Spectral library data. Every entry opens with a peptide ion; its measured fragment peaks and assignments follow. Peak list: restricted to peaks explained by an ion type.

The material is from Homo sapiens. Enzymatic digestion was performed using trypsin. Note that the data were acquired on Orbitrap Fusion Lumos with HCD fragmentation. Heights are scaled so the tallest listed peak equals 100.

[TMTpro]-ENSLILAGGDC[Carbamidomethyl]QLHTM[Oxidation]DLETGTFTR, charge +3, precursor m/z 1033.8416
110.071,28%(Imm-H) 175.119,16%(y1) 434.257,18%(b1) 548.301,12%(b2) 581.304,17%(y5) 635.332,28%(b3)
680.828,11%(y12-CH4SO²⁺) 682.352,37%(y6) 712.827,19%(y12²⁺) 720.422,12%(a4) 748.417,74%(b4) 811.395,17%(y7)
861.501,100%(b5) 906.966,14%(b14²⁺) 924.479,56%(y8) 974.585,61%(b6) 1012.508,30%(p-CH4SO³⁺) 1028.171,23%(p-NH3³⁺)
1039.505,23%(y9) 1045.622,44%(b7) 1088.515,12%(b17²⁺) 1102.644,12%(b8) 1122.543,41%(y10-CH4SO) 1186.541,15%(y10)
1223.592,66%(y11-CH4SO) 1274.694,22%(b10) 1287.590,27%(y11) 1360.651,44%(y12-CH4SO) 1424.649,18%(y12) 1473.730,12%(y13-CH4SO)
Match probability: 99%